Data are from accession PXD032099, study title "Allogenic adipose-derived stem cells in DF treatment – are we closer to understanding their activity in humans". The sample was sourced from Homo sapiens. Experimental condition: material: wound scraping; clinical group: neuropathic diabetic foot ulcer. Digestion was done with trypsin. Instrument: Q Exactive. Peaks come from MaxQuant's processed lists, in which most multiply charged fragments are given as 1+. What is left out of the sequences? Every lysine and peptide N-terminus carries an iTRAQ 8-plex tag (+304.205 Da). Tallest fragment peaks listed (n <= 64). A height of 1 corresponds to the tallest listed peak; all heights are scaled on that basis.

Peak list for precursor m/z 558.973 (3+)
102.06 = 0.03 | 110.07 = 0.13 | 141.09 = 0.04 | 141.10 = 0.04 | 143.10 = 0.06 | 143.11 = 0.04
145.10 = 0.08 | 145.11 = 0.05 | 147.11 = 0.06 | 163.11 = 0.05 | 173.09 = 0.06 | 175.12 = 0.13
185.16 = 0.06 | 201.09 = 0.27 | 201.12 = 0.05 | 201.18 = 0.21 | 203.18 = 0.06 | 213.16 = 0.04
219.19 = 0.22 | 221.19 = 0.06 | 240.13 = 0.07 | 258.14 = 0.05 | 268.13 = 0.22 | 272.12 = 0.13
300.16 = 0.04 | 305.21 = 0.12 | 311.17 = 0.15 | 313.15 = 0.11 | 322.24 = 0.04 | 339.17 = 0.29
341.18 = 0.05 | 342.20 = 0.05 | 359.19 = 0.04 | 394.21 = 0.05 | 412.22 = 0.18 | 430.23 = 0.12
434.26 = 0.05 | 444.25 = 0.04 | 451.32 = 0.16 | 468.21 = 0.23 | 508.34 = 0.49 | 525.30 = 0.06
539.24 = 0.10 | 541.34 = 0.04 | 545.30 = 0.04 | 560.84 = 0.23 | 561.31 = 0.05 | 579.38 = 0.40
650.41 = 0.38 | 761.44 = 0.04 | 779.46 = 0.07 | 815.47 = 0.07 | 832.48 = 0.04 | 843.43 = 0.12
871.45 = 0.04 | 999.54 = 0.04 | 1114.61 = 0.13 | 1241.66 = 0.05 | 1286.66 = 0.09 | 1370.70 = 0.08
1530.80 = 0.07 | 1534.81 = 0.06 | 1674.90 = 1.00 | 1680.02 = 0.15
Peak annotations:
* 102.06 = E immonium
* 175.12 = y1
* 305.21 = intact tag
* 434.26 = b1
* 815.47 = b4-NH3
* 832.48 = b4
* 843.43 = y8
* 999.54 = y9
* 1241.66 = y11
* 1286.66 = b9
* 1674.90 = p
Rank 1: ELERPGGNEITR
Probability: 50%
Not ruled out: none in contention